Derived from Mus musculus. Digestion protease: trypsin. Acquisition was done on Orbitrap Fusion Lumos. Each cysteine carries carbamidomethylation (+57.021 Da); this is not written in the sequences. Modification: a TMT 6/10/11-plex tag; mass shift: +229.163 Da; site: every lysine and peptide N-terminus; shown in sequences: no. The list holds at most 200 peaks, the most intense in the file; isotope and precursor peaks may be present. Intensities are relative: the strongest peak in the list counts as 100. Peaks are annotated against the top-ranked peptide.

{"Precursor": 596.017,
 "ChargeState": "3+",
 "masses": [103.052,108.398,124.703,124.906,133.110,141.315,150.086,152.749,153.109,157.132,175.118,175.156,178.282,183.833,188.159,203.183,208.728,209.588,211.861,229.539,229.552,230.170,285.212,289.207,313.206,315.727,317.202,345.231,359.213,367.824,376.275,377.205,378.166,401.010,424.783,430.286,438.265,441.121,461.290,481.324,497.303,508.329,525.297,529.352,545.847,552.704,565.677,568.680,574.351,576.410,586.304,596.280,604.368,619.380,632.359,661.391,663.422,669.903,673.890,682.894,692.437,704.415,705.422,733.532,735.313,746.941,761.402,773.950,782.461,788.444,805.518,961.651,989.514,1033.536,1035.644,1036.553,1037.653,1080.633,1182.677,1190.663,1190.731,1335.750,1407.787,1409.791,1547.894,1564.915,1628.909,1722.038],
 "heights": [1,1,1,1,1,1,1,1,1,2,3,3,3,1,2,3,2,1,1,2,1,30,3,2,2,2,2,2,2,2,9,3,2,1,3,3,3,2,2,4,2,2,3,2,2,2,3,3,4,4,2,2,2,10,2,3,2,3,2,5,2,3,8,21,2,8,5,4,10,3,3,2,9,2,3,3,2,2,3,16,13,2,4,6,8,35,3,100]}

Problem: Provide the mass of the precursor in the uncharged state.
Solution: That works out to 1785.029 Da: (m/z − 1.00728) × 3.

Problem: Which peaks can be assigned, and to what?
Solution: y1 +K at 376.275, y2 +K at 733.532, y3^2 +D at 424.783, y4 +I at 961.651, y4^2 at 481.324, y5^2 +E at 545.847, y6^2 +F at 619.380, y7^2 +T at 669.903, y8^2 +A at 705.422, b1 +M(ox) at 377.205, y7-17^2 at 661.391, b4-64 at 632.359, b5-64 at 761.402, b7-64 at 989.514, whole tag at 230.170

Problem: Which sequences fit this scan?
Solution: M(ox)ATFEIDKK
Match probability: 99%
Also possible: none

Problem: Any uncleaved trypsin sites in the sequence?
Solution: After K8; 1 in total.

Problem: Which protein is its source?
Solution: Insulin-degrading enzyme (Ide, Q9JHR7), residues 649 to 657.

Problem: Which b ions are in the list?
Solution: b1.